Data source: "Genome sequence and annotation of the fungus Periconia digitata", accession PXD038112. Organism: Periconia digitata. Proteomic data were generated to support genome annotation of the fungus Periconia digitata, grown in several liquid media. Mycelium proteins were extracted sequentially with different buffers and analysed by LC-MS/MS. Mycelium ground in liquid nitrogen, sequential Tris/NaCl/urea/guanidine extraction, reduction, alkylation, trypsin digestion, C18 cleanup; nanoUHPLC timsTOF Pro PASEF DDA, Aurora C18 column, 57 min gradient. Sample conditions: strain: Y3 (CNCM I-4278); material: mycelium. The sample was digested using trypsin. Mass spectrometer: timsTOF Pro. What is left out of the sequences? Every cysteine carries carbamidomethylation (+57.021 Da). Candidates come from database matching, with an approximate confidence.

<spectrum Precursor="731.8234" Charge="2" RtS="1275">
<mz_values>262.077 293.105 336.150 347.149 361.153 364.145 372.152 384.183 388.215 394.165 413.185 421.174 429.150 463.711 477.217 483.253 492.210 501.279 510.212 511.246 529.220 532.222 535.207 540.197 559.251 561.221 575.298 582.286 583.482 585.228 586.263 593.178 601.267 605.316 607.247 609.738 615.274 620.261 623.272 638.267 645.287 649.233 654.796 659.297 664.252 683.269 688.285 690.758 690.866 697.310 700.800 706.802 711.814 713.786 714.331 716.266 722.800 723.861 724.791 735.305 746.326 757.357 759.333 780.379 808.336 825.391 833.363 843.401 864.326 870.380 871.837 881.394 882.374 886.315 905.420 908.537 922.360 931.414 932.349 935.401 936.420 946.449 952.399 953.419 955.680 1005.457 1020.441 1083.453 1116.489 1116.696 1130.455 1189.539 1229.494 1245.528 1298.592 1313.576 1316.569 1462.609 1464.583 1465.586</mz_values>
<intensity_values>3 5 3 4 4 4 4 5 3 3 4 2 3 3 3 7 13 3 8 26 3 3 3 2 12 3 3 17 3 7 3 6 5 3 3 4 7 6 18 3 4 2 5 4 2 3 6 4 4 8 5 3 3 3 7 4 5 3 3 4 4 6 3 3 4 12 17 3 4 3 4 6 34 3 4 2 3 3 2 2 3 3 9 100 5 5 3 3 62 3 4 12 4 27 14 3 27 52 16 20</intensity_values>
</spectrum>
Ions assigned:
* 347.149 = y3
* 364.145 = internal AYE
* 394.165 = b4-H2O
* 483.253 = a5
* 492.210 = y4-H2O
* 510.212 = y4
* 511.246 = b5
* 582.286 = b6
* 620.261 = y6-H2O
* 638.267 = y6
* 697.310 = b7
* 808.336 = b8-NH3
* 864.326 = y8-NH3
* 882.374 = b9
* 935.401 = b10-H2O
* 952.399 = y9
* 953.419 = b10
* 1116.489 = b11
* 1245.528 = b12
* 1316.569 = b13
First choice: DPAQVADQGAYEAQ
Confidence in the match: secure, 98%
Alternative assignments: none
Mods: none; Chemical formula: C61H91N17O25; Monoisotopic mass: 1461.6372 Da; Backbone bonds with an ion: 9 of 13; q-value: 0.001; Species: Periconia digitata; Measured neutral mass: 1461.632 Da; Specificity: one end was not made by the enzyme; Order not shown by the fragments: D1-V5